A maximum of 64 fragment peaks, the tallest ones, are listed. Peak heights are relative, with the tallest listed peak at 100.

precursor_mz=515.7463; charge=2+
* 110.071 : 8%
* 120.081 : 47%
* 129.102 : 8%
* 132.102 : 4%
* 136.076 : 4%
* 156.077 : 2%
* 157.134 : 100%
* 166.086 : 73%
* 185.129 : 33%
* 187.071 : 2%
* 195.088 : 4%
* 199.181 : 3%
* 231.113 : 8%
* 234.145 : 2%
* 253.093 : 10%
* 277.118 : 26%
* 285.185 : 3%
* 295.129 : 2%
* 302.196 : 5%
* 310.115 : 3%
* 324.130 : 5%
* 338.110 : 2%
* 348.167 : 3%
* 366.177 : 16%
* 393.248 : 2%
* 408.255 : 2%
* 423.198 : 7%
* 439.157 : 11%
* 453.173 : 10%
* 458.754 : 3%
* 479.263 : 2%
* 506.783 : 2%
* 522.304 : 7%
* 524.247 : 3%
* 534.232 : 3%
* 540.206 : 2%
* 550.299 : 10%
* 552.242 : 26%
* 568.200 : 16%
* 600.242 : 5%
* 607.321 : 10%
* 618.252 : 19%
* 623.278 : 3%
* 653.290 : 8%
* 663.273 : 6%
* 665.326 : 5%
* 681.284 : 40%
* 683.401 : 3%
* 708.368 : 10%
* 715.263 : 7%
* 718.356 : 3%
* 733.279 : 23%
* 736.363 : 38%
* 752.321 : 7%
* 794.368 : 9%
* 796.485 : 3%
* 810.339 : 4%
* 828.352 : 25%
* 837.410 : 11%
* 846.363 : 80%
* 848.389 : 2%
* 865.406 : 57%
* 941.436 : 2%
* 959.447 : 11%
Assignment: ALIDHGEEF (99%)
Mods: none | Elemental formula: C46H67N11O16 | Calculated monoisotopic mass: 1029.4767 Da | Mass error: +1.3 ppm | Explained intensity: 78% | Bonds covered: 8 of 8 | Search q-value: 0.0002 | Protein: Cytochrome P450 2C18 (CYP2C18, P33260) | Residues: 86-94 | Organism: Homo sapiens | Order taken from the database: none
Fragment annotation:
* 166.09 = y1
* 295.13 = y2
* 618.25 = y5
* 733.28 = y6
* 846.36 = y7
* 959.45 = y8
* 185.13 = b2
* 550.30 = b5
* 607.32 = b6
* 736.36 = b7
* 865.41 = b8
* 277.12 = y2-H2O
* 600.24 = y5-H2O
* 715.26 = y6-H2O
* 828.35 = y7-H2O
* 941.44 = y8-H2O
* 718.36 = b7-H2O
* 157.13 = a2
* 522.30 = a5
* 708.37 = a7
* 837.41 = a8
* 187.07 = int(GE)
* 195.09 = int(HG)
* 253.09 = int(DH)
* 310.12 = int(DHG)
* 324.13 = int(HGE)
* 366.18 = int(IDH)
* 423.20 = int(IDHG)
* 439.16 = int(DHGE)
* 453.17 = int(HGEE)
* 479.26 = int(LIDH)
* 110.07 = imm(H)
* 120.08 = imm(F)

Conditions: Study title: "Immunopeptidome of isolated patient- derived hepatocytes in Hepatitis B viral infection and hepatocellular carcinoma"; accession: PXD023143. Material from Homo sapiens was analysed. Recorded for this sample: extract: HLA-I bound peptides (immunoprecipitation). Undigested sample; no protease applied. Instrument: Orbitrap Fusion Lumos; fragmentation: HCD.